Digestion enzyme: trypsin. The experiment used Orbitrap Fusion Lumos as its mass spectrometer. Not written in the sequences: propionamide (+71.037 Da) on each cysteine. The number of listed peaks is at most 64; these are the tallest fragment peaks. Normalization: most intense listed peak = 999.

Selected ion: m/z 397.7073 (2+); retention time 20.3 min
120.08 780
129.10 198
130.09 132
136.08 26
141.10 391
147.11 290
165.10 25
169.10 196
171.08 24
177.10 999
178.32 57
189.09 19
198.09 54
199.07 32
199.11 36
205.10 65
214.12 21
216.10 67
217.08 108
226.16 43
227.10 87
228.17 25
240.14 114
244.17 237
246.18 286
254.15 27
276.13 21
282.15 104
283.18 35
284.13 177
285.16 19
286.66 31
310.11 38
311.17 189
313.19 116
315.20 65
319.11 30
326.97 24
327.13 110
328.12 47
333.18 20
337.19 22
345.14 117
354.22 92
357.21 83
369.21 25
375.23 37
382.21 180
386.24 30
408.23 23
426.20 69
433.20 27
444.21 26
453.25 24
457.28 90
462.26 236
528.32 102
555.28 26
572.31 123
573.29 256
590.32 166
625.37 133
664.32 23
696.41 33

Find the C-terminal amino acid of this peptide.
Lysine (K).

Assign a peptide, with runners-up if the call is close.
GFQSEVK [95%]

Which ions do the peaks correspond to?
F immonium = 120.08, y1-H2O+ = 129.10, y1-NH3+ = 130.09, y1+ = 147.11, a2+ = 177.10, int. SE-CO = 189.09, int. QS-H2O = 198.09, int. SE-H2O = 199.07, b2+ = 205.10, int. QS = 216.10, int. SE = 217.08, y2-H2O+ = 228.17, y2+ = 246.18, int. FQ = 276.13, y5-H2O++ = 286.66, int. QSE-H2O = 327.13, int. QSE = 345.14, y3-H2O+ = 357.21, y3+ = 375.23, int. QSEV = 444.21, y4+ = 462.26, y5-H2O+ = 572.31, y5-NH3+ = 573.29, y5+ = 590.32

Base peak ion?
The peak at m/z 177.10 is the ion a2+, which here means the first 2 residues (GF), charge 1+, minus CO.

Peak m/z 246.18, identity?
Ion: y2+. m/z: 246.18. Corresponds to the last 2 residues (VK), charge 1+.

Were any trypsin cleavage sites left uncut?
It has none.

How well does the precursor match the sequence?
theoretical_mz=397.7058; error=+3.8 ppm.